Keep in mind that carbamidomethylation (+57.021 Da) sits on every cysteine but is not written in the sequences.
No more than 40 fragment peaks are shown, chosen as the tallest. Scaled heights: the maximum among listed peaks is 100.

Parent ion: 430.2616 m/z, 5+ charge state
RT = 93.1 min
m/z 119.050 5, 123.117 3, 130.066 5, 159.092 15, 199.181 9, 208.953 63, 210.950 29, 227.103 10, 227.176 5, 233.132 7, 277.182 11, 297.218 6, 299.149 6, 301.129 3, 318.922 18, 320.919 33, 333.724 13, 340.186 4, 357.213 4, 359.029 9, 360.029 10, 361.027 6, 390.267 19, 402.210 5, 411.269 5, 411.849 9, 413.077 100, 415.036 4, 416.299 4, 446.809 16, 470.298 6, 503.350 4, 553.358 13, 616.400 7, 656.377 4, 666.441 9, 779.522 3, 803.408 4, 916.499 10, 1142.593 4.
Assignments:
416.299  y3
553.358  y4
277.182  y4 2+
666.441  y5
333.724  y5 2+
779.522  y6
390.267  y6 2+
446.809  y7 2+
503.350  y8 2+
616.400  y10 2+
411.269  y10 3+
357.213  b3
470.298  b4
656.377  b5
803.408  b6
402.210  b6 2+
916.499  b7
1142.593  b9
340.186  b3-NH3
159.092  W immonium
Leading candidate: KLDLWM[Oxidation]LPEILIIHLKR
Confidence: secure
Theoretical neutral mass: 2146.2700 Da; Matched intensity: 32%; Bonds covered: 11 of 16; Protein match: Ubiquitin carboxyl-terminal hydrolase 11 (USP11, P51784); Location: 814-830; Precursor neutral mass: 2146.272 Da

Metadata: Sample species: Homo sapiens. Sample conditions: extract: K-GG peptide immunoprecipitation; treatment: none. Cleaved with trypsin. Ion dissociation was performed by HCD.